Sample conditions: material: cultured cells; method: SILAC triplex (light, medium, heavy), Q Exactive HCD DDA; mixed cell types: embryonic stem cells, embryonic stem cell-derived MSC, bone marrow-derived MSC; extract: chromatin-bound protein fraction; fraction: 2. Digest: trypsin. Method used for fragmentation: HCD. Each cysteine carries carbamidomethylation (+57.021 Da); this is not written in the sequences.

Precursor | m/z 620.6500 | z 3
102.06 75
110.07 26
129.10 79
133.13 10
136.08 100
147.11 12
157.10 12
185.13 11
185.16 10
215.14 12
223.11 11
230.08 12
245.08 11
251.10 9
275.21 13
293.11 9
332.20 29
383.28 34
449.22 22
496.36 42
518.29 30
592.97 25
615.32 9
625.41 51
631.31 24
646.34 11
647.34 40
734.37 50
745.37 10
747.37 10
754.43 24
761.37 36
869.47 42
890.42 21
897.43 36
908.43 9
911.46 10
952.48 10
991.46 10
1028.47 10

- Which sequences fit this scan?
  RLIIEEDTENENEKK (confident)

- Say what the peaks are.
  imm. E 102.06
y1-H2O 129.10
y1 147.11
y2 275.21
b3 383.28
b4 496.36
y4 518.29
b5 625.41
y5 647.34
b6 754.43
y6 761.37
b7 869.47
y7 890.42
y8 991.46

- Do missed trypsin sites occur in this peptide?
  The missed-cleavage count is 2, with no cut after R1 and K14.